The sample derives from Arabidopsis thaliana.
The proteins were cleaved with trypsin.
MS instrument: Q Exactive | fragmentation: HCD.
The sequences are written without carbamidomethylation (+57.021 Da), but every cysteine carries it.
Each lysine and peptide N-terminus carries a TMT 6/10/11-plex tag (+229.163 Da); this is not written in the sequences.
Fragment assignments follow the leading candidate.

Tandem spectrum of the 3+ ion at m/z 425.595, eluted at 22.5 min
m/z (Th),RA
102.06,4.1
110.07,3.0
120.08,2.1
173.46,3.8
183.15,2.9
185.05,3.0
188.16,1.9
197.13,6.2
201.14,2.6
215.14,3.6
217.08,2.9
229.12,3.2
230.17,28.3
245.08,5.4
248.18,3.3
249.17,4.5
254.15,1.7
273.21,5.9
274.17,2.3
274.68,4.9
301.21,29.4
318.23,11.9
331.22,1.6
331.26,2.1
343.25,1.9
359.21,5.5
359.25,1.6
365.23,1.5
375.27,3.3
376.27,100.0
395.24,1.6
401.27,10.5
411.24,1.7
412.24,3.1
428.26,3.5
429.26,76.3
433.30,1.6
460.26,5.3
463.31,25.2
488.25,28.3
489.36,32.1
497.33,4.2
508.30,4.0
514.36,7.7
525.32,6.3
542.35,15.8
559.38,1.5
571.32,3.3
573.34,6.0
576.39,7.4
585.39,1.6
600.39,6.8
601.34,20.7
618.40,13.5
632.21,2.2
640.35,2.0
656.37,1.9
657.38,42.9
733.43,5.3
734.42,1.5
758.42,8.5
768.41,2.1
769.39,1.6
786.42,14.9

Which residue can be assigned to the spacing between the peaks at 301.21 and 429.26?
The interval measures 128.05 and matches glutamine (Q), residue mass 128.06.

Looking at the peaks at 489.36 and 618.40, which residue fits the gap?
With a residue mass of 129.04, glutamate (E) matches the gap of 129.04.

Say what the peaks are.
y1 +K (376.27) | y2 +L (489.36) | y3 +E (618.40) | y4 +D (733.43) | b1 +A (301.21) | b2 +Q (429.26) | b3 +L (542.35) | b4 +D (657.38) | b5 +E (786.42) | y1-NH3 (359.25) | y3-H2O (600.39) | b2-NH3 (412.24) | b3-NH3 (525.32) | b4-NH3 (640.35) | b5-H2O (768.41) | b5-NH3 (769.39) | a1 (273.21) | a2 (401.27) | a3 (514.36) | a5 (758.42) | int. DE-CO (217.08) | int. LD (229.12) | int. DE (245.08) | E immonium (102.06) | tag ion (230.17)

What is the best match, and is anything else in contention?
AQLDELK [99%]

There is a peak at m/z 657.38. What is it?
mz=657.38; ion=b4; description=the first 4 residues (AQLD), charge 1+

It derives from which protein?
Probable ATP synthase 24 kDa subunit, mitochondrial (At2g21870, Q9SJ12), residues 201 to 207 (not unique: other genes encoding it, 3).